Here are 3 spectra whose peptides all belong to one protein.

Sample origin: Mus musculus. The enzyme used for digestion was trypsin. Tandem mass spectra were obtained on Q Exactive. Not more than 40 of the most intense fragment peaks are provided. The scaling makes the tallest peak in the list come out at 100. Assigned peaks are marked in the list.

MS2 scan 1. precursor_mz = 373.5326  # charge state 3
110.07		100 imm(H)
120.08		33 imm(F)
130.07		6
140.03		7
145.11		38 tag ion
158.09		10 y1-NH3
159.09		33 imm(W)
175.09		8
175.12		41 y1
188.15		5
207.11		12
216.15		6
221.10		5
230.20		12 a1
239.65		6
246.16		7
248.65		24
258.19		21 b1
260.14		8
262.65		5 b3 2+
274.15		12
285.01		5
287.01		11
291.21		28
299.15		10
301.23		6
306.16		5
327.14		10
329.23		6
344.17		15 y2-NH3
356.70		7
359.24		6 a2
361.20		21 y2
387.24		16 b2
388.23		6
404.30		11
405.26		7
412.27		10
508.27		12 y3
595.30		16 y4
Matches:
* [iTRAQ4plex]-IEHSFWR: firm

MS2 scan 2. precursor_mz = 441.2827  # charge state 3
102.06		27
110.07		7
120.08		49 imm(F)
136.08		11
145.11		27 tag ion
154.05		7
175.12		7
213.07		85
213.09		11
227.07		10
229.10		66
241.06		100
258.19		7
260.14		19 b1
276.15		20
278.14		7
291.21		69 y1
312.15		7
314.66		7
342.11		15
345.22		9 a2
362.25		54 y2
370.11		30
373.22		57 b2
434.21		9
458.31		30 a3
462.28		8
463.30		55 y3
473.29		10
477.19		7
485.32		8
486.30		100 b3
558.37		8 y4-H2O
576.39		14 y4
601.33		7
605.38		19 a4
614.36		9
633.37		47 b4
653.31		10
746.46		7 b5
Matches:
* [iTRAQ4plex]-DLLFILTAK[iTRAQ4plex]: firm

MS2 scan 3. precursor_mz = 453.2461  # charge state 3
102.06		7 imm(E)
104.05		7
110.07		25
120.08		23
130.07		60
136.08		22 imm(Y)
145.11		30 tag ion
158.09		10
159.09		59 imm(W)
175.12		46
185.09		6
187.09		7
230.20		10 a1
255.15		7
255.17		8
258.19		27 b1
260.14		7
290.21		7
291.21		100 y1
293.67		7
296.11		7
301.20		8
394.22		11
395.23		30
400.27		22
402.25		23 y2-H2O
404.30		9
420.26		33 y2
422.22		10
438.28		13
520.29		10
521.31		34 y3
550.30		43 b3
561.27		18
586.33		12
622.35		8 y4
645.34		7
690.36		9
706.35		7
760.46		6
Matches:
* [iTRAQ4plex]-LYEWTTEK[iTRAQ4plex]: firm

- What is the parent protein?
  DNA damage-binding protein 1 (Ddb1, Q3U1J4).

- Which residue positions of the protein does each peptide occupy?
  DLLFILTAK (75-83), LYEWTTEK (890-897), IEHSFWR (1068-1074).

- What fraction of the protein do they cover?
  Out of 1140 residues, 24; that is 2%.